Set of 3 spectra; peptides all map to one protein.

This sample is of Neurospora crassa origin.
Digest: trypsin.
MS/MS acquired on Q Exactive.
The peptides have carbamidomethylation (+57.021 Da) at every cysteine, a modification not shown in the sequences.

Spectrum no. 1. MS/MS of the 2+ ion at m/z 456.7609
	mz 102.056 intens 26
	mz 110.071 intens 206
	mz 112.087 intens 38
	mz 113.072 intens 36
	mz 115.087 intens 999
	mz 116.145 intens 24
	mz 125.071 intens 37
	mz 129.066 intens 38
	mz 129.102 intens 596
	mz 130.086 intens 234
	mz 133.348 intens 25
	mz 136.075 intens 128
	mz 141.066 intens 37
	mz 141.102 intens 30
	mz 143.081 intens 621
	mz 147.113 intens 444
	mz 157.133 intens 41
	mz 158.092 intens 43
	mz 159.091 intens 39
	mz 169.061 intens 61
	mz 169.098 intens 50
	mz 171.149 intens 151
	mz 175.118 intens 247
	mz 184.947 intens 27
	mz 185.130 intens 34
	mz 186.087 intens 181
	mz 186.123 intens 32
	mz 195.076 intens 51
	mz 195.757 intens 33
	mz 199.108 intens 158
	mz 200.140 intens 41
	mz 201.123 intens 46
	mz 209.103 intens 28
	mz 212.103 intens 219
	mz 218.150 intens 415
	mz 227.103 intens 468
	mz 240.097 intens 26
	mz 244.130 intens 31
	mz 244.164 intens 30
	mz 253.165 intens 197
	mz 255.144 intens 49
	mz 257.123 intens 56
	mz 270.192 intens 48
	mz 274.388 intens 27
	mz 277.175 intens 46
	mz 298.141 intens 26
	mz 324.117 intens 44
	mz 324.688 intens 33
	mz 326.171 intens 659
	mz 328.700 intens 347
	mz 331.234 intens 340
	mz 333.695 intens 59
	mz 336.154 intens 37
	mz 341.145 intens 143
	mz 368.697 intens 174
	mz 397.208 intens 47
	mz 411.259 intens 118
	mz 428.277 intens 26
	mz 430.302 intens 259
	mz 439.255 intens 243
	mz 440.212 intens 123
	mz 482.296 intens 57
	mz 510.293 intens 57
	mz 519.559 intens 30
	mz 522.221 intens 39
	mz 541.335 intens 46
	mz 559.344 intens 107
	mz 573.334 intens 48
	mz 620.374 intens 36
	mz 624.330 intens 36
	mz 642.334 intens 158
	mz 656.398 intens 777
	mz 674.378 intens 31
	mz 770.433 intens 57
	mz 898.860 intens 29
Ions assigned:
- y1, 147.11
- y2, 218.15
- y3, 331.23
- y4, 430.30
- y5, 559.34
- y6, 656.40
- y6^2, 328.70
- y7, 770.43
- b2, 143.08
- b3, 257.12
- y1-H2O, 129.10
- y1-NH3, 130.09
- y2-H2O, 200.14
- y2-NH3, 201.12
- y5-H2O, 541.34
- b2-H2O, 125.07
- b3-NH3, 240.10
- a2, 115.09
- int. LA-CO, 157.13
- int. AN-CO, 158.09
- int. LA, 185.13
- int. AN, 186.09
- int. PE-CO, 199.11
- int. NP, 212.10
- int. PE, 227.10
- int. PEV, 326.17
- int. NPE, 341.15
- int. PEVL, 439.26
- int. NPEV, 440.21
- int. PEVLA, 510.29
- Imm-E, 102.06
Leading candidate: AANPEVLAK
Certainty: secure

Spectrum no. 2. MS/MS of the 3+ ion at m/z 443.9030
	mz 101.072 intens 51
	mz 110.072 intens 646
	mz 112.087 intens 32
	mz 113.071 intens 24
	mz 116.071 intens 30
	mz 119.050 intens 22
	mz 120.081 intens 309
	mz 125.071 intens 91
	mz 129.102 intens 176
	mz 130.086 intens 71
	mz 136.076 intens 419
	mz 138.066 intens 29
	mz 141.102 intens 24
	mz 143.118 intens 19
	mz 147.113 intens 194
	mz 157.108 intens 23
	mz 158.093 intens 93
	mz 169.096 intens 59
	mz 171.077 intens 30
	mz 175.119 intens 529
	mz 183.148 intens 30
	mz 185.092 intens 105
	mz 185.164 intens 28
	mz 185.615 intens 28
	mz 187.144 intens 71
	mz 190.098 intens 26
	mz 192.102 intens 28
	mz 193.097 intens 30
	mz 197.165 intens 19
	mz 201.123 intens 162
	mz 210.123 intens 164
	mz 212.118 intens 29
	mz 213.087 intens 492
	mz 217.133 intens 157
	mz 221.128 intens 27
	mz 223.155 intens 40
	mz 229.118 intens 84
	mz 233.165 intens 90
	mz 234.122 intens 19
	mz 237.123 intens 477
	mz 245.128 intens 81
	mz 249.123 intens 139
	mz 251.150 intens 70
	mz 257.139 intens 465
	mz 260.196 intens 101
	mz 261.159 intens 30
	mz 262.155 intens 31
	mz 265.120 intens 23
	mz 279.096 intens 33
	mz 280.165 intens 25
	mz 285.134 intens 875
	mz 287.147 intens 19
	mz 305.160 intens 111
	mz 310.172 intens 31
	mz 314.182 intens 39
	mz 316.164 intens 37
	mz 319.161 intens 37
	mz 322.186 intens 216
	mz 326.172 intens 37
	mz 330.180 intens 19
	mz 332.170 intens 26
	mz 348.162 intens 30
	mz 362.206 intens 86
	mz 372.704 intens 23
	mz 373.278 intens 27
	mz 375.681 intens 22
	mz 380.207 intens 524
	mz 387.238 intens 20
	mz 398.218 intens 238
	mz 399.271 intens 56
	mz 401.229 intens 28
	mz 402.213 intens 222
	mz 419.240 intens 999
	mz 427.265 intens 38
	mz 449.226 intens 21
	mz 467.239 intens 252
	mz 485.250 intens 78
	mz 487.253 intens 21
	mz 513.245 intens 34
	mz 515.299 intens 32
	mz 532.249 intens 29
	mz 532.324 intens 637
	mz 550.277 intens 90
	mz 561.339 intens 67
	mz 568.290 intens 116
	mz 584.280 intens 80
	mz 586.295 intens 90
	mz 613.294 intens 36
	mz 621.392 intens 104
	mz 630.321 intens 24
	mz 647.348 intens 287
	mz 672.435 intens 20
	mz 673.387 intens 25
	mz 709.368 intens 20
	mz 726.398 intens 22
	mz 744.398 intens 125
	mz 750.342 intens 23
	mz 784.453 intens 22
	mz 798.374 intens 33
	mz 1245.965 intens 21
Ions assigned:
- y1, 175.12
- y2, 322.19
- y3, 419.24
- y3^2, 210.12
- y4, 532.32
- y5, 647.35
- y6, 744.40
- y6^2, 372.70
- b2, 285.13
- b3, 398.22
- b4, 485.25
- b5, 586.30
- b7, 798.37
- y1-H2O, 157.11
- y1-NH3, 158.09
- y2-NH3, 305.16
- y3-H2O, 401.23
- y3-NH3, 402.21
- y4-NH3, 515.30
- y5-NH3, 630.32
- y6-H2O, 726.40
- b3-H2O, 380.21
- b4-H2O, 467.24
- b4-H2O^2, 234.12
- b5-H2O, 568.29
- a2, 257.14
- int. PD-CO, 185.09
- int. IS, 201.12
- int. PD, 213.09
- int. PF-CO, 217.13
- int. DL, 229.12
- int. FI-CO, 233.17
- int. PF, 245.13
- int. FI, 261.16
- int. PDL, 326.17
- Imm-H, 110.07
- Imm-R-NH3, 112.09
- Imm-F, 120.08
Leading candidate: HFISTPDLPFR
Certainty: secure

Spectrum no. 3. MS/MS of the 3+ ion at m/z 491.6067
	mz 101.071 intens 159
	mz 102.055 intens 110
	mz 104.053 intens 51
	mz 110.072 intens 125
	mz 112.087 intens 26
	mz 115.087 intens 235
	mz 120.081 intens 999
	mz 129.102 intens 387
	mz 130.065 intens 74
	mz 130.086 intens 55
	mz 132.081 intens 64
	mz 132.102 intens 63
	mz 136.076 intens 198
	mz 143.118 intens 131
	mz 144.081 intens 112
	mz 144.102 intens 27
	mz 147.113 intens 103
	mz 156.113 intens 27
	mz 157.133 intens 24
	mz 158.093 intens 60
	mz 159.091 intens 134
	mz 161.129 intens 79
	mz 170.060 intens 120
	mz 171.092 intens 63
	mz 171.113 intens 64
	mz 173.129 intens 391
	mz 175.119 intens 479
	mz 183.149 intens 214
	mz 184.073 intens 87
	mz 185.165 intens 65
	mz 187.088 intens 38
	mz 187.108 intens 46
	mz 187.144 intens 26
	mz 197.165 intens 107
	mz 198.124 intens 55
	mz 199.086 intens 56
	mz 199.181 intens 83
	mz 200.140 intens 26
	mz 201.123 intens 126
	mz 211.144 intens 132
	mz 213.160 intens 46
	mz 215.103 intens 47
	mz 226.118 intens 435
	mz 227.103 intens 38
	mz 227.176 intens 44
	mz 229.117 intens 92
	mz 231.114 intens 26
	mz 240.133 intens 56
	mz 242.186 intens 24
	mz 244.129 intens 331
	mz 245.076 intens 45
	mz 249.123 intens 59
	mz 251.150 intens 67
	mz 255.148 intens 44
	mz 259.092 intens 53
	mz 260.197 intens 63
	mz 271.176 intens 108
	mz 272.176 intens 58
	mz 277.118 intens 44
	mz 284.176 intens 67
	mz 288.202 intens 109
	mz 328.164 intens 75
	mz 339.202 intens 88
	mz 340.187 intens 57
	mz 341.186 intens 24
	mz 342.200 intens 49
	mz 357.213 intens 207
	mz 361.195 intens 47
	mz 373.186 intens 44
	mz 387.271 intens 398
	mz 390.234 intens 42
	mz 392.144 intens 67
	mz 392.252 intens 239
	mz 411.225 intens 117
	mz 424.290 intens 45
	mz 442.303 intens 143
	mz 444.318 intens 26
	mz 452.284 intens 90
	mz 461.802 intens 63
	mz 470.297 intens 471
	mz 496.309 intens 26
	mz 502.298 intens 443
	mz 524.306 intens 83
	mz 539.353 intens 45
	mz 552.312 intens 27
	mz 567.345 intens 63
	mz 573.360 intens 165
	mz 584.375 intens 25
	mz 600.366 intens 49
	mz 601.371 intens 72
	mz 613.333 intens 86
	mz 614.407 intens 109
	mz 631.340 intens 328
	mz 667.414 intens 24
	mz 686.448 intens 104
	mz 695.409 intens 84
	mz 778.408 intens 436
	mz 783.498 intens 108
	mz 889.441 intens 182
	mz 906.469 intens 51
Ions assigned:
- y1, 175.12
- y2, 288.20
- y3, 387.27
- y4, 502.30
- y5, 631.34
- y6, 778.41
- y7, 906.47
- b2, 244.13
- b3, 357.21
- b4, 470.30
- b5, 567.35
- b5^2, 284.18
- b6, 695.41
- y1-NH3, 158.09
- y2-NH3, 271.18
- y5-H2O, 613.33
- y7-NH3, 889.44
- b2-H2O, 226.12
- b2-NH3, 227.10
- b3-H2O, 339.20
- b3-NH3, 340.19
- b4-H2O, 452.28
- a4, 442.30
- a5, 539.35
- a6, 667.41
- int. IP-CO, 183.15
- int. VI-CO, 185.17
- int. DV-CO, 187.11
- int. LI-CO, 199.18
- int. DL-CO, 201.12
- int. IP, 211.14
- int. VI, 213.16
- int. DV, 215.10
- int. LI, 227.18
- int. DL, 229.12
- int. ED, 245.08
- int. FE-CO, 249.12
- int. FE, 277.12
- int. DLI, 342.20
- int. PQF, 373.19
- int. FED, 392.14
- Imm-Q, 101.07
- Imm-E, 102.06
- Imm-R-NH3, 112.09
- Imm-F, 120.08
Leading candidate: KDLIPQFEDVIR
Certainty: secure

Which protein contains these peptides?
12-oxophytodienoate reductase 1 (mig-3, Q7RWB4).

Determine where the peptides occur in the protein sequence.
AANPEVLAK (115-123), KDLIPQFEDVIR (243-254), HFISTPDLPFR (328-338).

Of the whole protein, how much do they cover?
Of the 379 residues in the protein, the peptides cover 32, or 8%.